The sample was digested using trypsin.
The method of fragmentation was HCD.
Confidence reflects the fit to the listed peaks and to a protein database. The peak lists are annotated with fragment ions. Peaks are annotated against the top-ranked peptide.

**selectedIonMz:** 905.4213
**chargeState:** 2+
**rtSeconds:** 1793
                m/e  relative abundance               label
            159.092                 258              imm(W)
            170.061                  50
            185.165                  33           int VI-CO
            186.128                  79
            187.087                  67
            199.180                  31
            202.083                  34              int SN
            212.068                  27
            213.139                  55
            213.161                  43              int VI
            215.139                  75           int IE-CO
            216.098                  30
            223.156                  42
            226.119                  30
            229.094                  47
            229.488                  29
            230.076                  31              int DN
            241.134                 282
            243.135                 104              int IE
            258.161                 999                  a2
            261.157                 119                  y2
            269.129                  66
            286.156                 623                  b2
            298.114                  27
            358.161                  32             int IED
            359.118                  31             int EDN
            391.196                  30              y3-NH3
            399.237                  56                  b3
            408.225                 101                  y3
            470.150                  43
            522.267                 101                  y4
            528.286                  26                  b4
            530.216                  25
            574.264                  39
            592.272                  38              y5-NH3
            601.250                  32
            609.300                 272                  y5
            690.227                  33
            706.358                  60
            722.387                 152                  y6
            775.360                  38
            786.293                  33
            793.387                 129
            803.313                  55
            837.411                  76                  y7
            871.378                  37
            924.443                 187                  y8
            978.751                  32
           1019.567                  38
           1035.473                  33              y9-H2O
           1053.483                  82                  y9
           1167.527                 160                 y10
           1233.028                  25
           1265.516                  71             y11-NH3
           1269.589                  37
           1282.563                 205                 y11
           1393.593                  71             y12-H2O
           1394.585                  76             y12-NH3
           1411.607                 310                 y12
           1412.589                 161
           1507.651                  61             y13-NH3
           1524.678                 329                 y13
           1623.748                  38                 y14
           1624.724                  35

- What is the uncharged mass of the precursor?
  1808.828 Da. Working: subtract the proton mass 1.00728 from the m/z, then multiply by 2.

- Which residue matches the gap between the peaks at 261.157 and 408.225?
  The step is 147.068; phenylalanine (F) has residue mass 147.068 and matches it.

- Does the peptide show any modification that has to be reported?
  Negative.

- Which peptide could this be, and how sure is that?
  WVIEDNESDISNFNK (firm)

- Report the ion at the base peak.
  m/z 258.161 is labelled a2, which refers to the first 2 residues (WV), charge 1+, minus CO.